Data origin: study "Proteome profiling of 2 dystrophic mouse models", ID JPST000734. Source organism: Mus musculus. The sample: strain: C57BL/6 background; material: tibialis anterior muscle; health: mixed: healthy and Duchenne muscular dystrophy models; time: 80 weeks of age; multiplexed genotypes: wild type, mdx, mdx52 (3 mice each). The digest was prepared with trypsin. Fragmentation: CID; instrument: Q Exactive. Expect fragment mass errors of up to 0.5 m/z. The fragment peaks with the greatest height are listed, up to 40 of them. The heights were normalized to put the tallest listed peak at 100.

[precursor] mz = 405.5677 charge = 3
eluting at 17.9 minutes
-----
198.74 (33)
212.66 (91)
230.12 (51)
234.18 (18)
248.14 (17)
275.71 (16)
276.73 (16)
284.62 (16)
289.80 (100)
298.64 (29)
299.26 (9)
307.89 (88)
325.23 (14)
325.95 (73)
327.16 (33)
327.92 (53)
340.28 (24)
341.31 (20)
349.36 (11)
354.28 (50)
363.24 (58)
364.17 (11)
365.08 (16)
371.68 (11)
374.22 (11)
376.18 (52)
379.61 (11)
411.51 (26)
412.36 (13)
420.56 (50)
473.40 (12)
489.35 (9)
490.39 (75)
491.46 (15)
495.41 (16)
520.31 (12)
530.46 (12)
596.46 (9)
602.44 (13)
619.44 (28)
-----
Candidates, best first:
  [Acetyl]-LPLTEENK[TMT6plex] [strong]
Chemical formula: C51[13C]4H92N11[15N]O18 | Calculated monoisotopic mass: 1213.6757 Da | Matched intensity: 42% | Bonds covered: 5 of 7 | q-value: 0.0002 | Order not fixed by the main ion series: P2-T4
Explained peaks:
-----
198.74 (33) = ?
212.66 (91) = ?
230.12 (51) = ?
234.18 (18) = b4^2
248.14 (17) = ?
275.71 (16) = ?
276.73 (16) = ?
284.62 (16) = ?
289.80 (100) = b5-H2O^2
298.64 (29) = b5^2
299.26 (9) = ?
307.89 (88) = ?
325.23 (14) = ?
325.95 (73) = ?
327.16 (33) = ?
327.92 (53) = ?
340.28 (24) = ?
341.31 (20) = ?
349.36 (11) = ?
354.28 (50) = b6-H2O^2
363.24 (58) = b6^2
364.17 (11) = ?
365.08 (16) = ?
371.68 (11) = ?
374.22 (11) = ?
376.18 (52) = y1
379.61 (11) = ?
411.51 (26) = ?
412.36 (13) = ?
420.56 (50) = b7^2
473.40 (12) = ?
489.35 (9) = ?
490.39 (75) = y2
491.46 (15) = y2 M+1
495.41 (16) = ?
520.31 (12) = ?
530.46 (12) = y7^2
596.46 (9) = b5
602.44 (13) = y3-NH3
619.44 (28) = y3
-----